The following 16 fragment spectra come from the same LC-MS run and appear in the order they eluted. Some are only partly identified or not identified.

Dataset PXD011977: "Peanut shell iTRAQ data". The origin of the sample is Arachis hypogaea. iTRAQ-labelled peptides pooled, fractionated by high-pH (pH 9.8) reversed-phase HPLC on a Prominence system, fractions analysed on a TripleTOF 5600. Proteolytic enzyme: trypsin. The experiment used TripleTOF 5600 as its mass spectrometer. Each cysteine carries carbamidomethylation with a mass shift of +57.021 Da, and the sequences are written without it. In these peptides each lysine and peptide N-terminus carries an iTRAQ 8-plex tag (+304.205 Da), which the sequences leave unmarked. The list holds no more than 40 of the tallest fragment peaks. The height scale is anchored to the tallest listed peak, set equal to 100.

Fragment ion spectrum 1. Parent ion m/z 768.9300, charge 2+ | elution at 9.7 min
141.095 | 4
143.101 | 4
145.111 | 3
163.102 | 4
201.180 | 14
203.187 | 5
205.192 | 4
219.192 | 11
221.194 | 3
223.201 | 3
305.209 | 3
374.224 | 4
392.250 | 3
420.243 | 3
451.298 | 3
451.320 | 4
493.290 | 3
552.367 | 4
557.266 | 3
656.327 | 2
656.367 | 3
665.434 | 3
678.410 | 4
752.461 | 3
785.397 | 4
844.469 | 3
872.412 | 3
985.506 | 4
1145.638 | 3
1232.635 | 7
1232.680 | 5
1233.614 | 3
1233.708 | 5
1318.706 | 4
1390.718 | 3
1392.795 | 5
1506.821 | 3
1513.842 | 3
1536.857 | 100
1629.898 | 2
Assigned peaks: b1 392.250; y1 451.320; b2 493.290; y2 552.367; b3 656.367; b4 785.397; b6 985.506; y7 1145.638
Possible sequences:
1. STYESITK - fairly high

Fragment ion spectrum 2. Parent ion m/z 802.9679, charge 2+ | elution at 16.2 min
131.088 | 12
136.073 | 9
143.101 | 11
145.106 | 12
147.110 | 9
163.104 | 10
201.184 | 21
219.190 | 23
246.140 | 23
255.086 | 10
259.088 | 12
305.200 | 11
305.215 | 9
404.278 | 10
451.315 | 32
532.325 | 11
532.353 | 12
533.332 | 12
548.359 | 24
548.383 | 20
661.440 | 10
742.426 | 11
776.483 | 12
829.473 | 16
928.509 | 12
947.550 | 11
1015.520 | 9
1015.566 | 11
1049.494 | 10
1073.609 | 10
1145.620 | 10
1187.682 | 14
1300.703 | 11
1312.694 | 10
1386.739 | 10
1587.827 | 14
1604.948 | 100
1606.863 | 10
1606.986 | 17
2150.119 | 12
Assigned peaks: intact tag 305.215; y1 451.315; y4 776.483; b5 829.473; y7 1073.609; p 1604.948
Possible sequences:
1. INPEAPLDK - low
2. LNPEAPLDK - very low
Mass alone cannot separate the I and L versions.

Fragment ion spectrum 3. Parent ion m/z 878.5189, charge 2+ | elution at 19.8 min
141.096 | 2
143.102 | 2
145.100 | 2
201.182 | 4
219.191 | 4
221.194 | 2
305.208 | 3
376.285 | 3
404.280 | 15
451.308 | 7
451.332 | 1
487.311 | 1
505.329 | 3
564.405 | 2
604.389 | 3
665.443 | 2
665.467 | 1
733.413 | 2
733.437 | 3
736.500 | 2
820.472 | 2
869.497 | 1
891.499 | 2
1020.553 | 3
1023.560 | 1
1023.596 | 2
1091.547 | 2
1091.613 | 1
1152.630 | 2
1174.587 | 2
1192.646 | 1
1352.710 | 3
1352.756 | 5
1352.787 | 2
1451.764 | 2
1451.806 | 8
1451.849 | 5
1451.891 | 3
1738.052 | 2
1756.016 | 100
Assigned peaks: a1 376.285; b1 404.280; b2-H2O 487.311; b2 505.329; y2 564.405; b3 604.389; y3 665.443; b4 733.437; y4 736.500; b5 820.472; p-H2O++ 869.497; b6 891.499; b7 1020.553; y7 1023.596; y8 1152.630; b9 1192.646; y10 1352.756
Possible sequences:
1. VTVESAEATLK - high

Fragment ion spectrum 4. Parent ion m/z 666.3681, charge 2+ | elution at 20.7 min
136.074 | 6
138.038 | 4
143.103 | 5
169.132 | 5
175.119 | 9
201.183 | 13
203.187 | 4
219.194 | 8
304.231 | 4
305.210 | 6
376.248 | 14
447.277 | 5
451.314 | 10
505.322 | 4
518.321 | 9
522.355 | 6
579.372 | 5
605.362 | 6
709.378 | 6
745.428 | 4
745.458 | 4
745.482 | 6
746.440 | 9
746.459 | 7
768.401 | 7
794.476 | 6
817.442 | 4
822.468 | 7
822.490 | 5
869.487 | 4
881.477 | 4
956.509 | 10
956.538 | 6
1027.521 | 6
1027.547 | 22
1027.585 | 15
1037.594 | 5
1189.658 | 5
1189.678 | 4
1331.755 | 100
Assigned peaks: imm(Y) 136.074; y1 175.119; intact tag 305.210; b1 376.248; b4 605.362; y7 869.487; y8 956.509; p 1331.755
Possible sequences:
1. ASAAYIYIR - fairly high

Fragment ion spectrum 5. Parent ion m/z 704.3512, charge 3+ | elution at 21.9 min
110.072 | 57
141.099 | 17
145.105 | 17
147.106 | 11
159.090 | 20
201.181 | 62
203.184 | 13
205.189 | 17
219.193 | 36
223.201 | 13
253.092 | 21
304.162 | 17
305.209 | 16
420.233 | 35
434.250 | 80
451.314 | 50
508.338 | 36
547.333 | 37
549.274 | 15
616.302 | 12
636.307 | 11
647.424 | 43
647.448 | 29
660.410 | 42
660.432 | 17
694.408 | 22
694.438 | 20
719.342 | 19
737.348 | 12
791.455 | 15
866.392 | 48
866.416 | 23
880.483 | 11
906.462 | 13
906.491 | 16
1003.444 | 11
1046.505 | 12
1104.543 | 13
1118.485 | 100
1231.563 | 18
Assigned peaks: imm(H) 110.072; imm(W) 159.090; int. HD 253.092; intact tag 305.209; b1 420.233; y1 451.314; y2 508.338; b2 549.274; b8++ 616.302; b3 636.307; y3 694.408; b4-H2O 719.342; b4 737.348; b5 866.416; y4 880.483; b6 1003.444; b7 1118.485; b8 1231.563
Possible sequences:
1. DESTEHDLWWGK - high

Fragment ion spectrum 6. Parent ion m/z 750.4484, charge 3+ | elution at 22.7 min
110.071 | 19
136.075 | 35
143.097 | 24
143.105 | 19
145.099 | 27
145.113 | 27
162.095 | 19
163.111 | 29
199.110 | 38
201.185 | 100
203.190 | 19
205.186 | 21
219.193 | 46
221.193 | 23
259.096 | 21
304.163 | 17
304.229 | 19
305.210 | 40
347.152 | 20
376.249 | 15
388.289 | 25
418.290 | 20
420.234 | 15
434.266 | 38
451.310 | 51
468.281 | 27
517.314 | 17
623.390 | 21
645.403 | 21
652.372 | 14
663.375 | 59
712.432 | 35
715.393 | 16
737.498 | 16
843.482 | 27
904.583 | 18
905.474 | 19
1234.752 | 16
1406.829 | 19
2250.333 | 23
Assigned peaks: intact tag 305.210; y1 451.310; y3 712.432; b6-H2O 1234.752; b8-H2O 1406.829
Possible sequences:
1. KITVDSATLFNK - low

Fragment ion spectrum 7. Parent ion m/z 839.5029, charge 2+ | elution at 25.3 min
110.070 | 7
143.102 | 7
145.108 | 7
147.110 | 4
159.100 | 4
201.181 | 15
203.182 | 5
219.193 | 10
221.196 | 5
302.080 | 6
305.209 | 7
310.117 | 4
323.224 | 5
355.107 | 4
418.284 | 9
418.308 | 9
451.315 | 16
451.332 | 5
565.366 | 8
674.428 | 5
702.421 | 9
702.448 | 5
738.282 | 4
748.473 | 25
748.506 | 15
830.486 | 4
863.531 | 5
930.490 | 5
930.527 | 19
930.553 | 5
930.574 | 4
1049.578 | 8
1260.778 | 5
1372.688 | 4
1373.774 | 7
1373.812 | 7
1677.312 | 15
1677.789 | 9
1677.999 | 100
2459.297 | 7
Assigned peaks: imm(H) 110.070; intact tag 305.209; y1 451.315; b2 565.366; a3 674.428; b3 702.421; y4 748.473; p-H2O++ 830.486; y5 863.531; b5 930.527; p 1677.999
Possible sequences:
1. LFHIDPSIK - high

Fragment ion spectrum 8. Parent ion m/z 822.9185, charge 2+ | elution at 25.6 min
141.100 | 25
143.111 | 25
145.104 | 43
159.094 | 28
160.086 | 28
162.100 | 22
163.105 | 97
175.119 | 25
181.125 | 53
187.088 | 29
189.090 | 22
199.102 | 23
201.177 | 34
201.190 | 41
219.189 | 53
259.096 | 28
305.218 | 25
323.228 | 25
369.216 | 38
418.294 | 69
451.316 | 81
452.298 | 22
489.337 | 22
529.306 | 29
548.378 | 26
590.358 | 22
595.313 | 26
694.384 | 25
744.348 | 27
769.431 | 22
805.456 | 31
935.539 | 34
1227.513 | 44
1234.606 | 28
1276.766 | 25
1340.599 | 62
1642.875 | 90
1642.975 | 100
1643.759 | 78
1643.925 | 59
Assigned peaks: y1 175.119; b1 418.294; b2 489.337; y11 1227.513
Possible sequences:
1. LAMVDEEGSAYR - fairly high

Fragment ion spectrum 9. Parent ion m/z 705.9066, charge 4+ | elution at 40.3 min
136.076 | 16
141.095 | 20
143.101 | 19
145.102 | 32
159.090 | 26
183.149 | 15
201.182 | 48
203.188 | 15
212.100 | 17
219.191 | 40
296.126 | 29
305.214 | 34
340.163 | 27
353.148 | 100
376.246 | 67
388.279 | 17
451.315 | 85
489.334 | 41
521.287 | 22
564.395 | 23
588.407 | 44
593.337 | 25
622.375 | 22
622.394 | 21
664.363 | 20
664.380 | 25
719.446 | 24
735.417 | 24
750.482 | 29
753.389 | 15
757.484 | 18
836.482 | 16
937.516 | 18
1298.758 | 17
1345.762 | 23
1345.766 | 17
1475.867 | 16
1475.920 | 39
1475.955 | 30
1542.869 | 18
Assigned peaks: imm(Y) 136.076; intact tag 305.214; b1 376.246; b2 489.334; b3 588.407; y5 593.337; y6 664.380; b4 719.446; y7 735.417; int. PNLK 757.484; y9 937.516; y13 1345.762; b8 1475.920
Possible sequences:
1. AIVMPNLKPPITTTAAALAYR - fairly high

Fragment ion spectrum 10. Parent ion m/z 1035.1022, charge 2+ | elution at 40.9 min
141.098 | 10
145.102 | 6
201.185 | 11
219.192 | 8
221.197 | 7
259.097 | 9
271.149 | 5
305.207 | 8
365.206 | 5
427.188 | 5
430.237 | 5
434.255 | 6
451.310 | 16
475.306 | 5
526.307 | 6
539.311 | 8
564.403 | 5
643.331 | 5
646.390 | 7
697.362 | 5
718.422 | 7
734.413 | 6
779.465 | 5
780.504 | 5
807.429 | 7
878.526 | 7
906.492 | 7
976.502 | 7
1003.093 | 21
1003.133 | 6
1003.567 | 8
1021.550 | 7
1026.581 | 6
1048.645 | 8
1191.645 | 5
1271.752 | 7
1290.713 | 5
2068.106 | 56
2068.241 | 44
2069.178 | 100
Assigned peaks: y1 451.310; y2 564.403; b5 807.429; b6 906.492; p-CH4SO++ 1003.093; p-NH3++ 1026.581; b9 1191.645; b10 1290.713; p 2069.178
Possible sequences:
1. GINM[+15.9949]AVDAVVTNLK - fairly high

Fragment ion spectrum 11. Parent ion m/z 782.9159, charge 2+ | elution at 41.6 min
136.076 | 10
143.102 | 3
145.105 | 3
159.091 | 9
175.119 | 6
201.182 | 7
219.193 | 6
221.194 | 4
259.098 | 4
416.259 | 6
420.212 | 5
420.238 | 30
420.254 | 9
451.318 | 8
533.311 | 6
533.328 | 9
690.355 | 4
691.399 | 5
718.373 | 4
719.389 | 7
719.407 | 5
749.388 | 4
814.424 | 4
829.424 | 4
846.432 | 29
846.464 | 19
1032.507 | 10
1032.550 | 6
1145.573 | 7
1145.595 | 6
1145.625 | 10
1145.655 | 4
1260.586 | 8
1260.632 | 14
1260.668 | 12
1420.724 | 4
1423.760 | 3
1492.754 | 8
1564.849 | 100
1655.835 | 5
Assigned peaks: imm(W) 159.091; y1 175.119; y3 416.259; b1 420.238; b2 533.328; a3 691.399; b3 719.407; y6 749.388; y7-NH3 829.424; y7 846.432; y8 1032.507; y9 1145.625; b8-NH3 1260.632
Possible sequences:
1. DLWPFGEQLR - high

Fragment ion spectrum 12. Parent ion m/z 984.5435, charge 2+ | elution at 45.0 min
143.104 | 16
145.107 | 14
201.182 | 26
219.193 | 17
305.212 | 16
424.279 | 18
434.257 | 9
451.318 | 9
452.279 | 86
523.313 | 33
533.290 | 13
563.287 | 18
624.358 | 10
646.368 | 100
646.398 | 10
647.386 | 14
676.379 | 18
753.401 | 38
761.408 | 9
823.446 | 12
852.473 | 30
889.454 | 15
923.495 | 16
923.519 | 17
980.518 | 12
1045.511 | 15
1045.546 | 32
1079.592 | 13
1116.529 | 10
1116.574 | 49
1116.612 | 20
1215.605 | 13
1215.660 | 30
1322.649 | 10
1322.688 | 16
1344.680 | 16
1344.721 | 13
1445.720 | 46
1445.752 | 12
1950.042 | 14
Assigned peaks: intact tag 305.212; a1 424.279; b1 452.279; b2 523.313; y5 533.290; b3 624.358; y6 646.368; b4 753.401; y7 761.408; b5 852.473; y8 889.454; b6 923.519; b7 980.518; y10 1045.546; b8 1079.592; y11 1116.574; y12 1215.660; b10 1322.688; y13 1344.680; y14 1445.752
Possible sequences:
1. FATEVAGVQDLGMLGR - high

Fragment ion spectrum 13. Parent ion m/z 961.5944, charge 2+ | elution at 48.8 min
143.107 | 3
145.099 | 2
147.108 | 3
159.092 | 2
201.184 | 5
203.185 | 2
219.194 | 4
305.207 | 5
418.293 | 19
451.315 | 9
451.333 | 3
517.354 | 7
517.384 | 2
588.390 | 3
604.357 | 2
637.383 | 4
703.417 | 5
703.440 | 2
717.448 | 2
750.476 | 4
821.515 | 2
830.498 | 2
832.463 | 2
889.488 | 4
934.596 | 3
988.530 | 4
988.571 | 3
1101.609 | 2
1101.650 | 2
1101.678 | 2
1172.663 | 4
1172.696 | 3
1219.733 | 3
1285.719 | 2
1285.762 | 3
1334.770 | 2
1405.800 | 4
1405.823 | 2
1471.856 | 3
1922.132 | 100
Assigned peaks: imm(W) 159.092; b1 418.293; y1 451.315; y10++ 703.417; b4 703.440; y3 750.476; y4 821.515; b5 832.463; b6 889.488; y5 934.596; b7 988.571; b8 1101.650; b9 1172.696; y8 1219.733; b10 1285.762; y9 1334.770; y10 1405.800; b11 1471.856
Possible sequences:
1. IVADEGVLALWK - high

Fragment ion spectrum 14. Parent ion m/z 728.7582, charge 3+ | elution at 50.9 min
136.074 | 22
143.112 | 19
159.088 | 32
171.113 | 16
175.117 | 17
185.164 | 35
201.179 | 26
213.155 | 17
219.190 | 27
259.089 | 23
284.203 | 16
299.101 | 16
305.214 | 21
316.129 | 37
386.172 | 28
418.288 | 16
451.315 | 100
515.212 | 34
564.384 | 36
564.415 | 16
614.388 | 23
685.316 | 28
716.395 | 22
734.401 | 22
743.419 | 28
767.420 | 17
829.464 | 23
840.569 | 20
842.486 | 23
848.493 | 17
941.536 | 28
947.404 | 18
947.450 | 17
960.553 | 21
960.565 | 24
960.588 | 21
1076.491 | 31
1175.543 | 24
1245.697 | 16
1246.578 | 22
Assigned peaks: imm(Y) 136.074; intact tag 305.214; y1 451.315; b4-H2O 716.395; b4 734.401; b5-H2O 829.464; b6 960.565; b9 1245.697
Possible sequences:
1. DNVTILIDGVLYIK - fairly high

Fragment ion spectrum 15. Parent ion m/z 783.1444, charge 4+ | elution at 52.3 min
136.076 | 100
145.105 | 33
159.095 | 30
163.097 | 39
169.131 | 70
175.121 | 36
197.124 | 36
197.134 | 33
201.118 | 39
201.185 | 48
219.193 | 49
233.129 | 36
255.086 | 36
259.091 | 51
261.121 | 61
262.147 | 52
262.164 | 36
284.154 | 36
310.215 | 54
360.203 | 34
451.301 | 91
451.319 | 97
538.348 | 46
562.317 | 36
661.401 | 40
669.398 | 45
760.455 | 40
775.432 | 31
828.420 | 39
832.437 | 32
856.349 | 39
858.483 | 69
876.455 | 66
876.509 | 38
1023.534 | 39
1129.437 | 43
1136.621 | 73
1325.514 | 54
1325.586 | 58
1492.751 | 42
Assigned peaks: imm(Y) 136.076; y1 175.121; y2 262.147; int. LPV 310.215; b3 562.317; int. PVLPYV 669.398; b5 775.432; y8 856.349; b6-H2O 858.483; b7 1023.534; y11 1129.437; b8 1136.621; y13 1325.586
Possible sequences:
1. EGAVNTFLPVLPYVPVSADGSDGYDSR - fairly high

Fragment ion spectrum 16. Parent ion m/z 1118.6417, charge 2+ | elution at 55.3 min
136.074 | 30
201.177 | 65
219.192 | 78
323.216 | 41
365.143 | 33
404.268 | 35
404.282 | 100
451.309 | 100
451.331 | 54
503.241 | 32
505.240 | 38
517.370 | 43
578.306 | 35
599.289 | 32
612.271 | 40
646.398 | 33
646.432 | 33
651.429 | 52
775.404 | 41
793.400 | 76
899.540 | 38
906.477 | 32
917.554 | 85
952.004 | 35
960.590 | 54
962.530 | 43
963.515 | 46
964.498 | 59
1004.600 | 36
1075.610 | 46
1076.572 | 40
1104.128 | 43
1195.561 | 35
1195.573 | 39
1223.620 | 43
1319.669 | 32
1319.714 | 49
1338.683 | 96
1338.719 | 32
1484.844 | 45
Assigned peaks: b1 404.282; b2 517.370; b3 646.398; b6-H2O 899.540; b6 917.554; b7 1004.600; y9 1319.669
Possible sequences:
1. VLEATVSSFDGVFEK - fairly high